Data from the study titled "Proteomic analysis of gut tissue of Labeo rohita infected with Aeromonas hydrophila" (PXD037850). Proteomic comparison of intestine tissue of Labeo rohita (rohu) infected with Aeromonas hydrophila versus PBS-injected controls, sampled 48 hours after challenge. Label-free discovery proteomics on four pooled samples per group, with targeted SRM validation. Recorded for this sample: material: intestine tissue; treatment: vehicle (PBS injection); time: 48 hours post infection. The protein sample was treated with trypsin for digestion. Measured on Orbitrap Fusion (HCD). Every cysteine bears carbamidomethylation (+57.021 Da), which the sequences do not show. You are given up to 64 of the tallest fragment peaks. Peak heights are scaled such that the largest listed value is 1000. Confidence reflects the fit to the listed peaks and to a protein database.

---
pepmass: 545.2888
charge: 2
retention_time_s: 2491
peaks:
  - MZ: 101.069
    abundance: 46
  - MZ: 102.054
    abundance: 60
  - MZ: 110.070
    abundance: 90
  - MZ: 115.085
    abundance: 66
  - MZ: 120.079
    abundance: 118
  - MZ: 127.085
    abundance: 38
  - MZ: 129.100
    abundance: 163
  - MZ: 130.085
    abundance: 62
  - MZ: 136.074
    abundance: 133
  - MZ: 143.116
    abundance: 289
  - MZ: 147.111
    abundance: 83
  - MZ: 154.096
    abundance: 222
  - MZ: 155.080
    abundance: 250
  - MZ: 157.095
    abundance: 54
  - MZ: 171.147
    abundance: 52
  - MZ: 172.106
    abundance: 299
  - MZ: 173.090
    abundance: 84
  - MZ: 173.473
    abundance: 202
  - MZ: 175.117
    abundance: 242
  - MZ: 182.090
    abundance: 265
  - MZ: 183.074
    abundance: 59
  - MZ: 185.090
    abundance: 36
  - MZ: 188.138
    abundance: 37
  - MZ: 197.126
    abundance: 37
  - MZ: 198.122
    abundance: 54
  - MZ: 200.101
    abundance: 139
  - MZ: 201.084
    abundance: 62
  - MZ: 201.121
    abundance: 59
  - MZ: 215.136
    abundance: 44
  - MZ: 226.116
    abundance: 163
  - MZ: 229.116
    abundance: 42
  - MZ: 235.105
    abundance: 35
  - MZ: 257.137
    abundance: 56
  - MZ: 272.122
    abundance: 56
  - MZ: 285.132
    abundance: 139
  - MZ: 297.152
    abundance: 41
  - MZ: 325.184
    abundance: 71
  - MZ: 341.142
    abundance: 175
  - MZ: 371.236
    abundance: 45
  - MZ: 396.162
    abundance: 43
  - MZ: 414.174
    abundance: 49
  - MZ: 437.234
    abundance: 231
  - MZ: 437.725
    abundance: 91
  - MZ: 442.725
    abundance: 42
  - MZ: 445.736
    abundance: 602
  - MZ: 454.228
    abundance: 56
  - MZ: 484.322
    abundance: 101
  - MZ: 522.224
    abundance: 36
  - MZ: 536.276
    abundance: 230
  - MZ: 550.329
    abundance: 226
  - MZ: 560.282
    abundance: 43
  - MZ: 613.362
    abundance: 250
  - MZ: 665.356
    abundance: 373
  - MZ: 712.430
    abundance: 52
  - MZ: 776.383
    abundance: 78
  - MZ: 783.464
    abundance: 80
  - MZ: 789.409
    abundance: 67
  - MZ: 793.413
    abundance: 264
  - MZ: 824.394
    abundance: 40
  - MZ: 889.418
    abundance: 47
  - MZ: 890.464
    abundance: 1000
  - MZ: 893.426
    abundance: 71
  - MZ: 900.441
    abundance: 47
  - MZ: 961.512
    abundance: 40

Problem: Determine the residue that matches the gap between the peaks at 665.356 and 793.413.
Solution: The separation is 128.057, consistent with glutamine (Q) at residue mass 128.059.

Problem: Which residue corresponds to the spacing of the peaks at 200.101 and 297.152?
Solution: The interval measures 97.051 and matches proline (P), residue mass 97.053.

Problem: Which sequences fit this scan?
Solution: {"QAPQDIYVR": 0.99}

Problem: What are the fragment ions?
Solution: {"101.069": "a1", "136.074": "immonium Y", "172.106": "a2", "175.117": "y1", "182.090": "b2-H2O", "183.074": "b2-NH3", "198.122": "internal-PQ-CO", "200.101": "b2", "201.121": "internal-DI-CO", "226.116": "internal-PQ", "229.116": "internal-DI", "297.152": "b3", "341.142": "internal-PQD", "445.736": "y7 2+", "454.228": "internal-PQDI", "522.224": "b5-H2O", "536.276": "precursor-H2O 2+", "550.329": "y4", "665.356": "y5", "776.383": "y6-NH3", "793.413": "y6", "890.464": "y7"}

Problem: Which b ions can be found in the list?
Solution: b2 and b3.

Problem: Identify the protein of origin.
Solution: Synaptopodin-2 (H4Q32_005278, A0ABQ8N0C9), residues 60 to 68 (other genes whose proteins hold it: 1).